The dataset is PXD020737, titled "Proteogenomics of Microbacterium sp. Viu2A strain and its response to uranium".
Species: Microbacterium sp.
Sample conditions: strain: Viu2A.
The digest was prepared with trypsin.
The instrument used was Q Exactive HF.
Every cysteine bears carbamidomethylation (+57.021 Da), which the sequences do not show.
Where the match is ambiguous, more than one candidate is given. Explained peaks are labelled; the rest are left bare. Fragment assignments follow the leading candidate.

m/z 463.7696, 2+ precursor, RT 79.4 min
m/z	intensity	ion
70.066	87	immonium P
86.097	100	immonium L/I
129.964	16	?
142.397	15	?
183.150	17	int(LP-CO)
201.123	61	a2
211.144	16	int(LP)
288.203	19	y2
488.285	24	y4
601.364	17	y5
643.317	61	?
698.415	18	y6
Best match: DLPLAELR [99%]
Formula: C41H71N11O13; Precursor mass error: +1.5 ppm; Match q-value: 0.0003; Order taken from the database: D1-L2, A5-E6, L7-R8